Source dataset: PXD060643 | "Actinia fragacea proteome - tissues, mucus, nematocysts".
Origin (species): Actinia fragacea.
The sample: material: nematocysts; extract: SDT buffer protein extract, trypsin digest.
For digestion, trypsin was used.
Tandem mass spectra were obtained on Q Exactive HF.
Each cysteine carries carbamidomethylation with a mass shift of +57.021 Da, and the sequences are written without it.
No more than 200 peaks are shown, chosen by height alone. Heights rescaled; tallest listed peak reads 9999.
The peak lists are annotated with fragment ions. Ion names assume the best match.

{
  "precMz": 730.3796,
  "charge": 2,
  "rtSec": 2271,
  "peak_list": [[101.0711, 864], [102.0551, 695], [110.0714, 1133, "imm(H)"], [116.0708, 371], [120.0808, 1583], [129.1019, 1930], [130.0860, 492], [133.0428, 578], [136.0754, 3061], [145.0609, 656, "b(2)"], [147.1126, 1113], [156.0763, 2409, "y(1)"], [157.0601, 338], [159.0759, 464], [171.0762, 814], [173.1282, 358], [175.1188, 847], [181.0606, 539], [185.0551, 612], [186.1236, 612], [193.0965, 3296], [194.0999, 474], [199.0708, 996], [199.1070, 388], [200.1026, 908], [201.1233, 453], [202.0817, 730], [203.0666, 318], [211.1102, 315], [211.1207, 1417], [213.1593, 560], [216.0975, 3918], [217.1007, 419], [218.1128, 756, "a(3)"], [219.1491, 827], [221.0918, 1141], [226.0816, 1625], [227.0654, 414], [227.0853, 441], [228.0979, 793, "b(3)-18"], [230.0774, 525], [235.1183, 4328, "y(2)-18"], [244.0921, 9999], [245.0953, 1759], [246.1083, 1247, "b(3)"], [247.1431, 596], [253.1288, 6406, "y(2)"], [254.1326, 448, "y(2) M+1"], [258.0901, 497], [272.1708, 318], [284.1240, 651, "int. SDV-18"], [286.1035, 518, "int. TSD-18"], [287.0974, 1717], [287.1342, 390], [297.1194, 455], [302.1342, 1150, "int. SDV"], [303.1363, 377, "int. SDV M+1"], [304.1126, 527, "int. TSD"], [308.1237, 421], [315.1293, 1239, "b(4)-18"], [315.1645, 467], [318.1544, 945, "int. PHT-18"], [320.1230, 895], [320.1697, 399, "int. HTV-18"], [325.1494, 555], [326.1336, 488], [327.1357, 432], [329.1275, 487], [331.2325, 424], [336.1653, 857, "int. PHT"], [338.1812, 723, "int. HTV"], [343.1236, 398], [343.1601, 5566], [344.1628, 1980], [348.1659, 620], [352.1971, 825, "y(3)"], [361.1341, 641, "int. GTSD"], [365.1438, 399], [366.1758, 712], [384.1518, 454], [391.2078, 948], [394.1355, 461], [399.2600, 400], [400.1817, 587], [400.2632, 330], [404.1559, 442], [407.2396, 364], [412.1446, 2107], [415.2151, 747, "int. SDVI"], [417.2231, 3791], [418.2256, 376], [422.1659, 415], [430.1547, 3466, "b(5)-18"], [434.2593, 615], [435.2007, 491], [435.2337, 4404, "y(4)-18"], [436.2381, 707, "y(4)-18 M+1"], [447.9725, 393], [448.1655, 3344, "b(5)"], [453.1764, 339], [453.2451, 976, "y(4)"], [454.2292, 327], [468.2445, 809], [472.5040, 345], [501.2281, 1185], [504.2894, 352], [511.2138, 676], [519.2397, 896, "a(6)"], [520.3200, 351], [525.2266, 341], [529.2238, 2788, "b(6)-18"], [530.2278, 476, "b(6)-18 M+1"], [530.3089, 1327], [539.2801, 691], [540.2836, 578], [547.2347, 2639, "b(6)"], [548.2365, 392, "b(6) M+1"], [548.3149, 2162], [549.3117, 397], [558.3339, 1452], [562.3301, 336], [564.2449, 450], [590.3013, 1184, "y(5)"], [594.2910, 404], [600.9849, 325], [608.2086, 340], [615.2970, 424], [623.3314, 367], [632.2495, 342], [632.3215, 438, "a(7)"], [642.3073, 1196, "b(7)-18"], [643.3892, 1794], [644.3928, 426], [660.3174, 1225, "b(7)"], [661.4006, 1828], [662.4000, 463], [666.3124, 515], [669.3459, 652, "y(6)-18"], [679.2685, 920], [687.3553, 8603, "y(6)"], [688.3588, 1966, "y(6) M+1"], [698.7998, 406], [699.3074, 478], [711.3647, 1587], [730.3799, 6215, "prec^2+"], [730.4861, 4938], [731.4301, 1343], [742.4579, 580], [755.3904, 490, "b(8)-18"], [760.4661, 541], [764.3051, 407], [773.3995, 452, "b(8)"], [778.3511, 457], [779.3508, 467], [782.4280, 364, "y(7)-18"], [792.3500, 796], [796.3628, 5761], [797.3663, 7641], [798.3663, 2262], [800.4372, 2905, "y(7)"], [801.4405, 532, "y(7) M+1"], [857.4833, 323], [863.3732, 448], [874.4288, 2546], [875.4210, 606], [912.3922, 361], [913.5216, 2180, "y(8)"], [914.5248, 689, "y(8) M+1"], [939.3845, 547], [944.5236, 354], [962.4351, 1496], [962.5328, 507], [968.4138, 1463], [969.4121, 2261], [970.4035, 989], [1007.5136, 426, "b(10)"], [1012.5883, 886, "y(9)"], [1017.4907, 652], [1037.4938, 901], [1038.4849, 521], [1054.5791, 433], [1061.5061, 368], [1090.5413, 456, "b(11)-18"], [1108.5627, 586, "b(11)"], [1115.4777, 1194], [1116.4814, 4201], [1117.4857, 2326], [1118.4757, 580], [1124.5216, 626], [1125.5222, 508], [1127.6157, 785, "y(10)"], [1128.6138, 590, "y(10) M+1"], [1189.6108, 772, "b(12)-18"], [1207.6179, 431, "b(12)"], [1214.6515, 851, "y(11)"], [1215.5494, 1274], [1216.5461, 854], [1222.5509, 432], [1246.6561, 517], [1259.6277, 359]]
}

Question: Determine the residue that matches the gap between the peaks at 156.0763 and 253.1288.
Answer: The gap comes to 97.0525. The residue that fits is proline (P), residue mass 97.0528.

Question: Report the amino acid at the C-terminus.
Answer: H, that is, histidine.

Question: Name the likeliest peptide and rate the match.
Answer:
- SGTSDVILPHTVPH: 99%

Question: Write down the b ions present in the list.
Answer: b2, b3, b5, b6, b7, b8, b10, b11 and b12.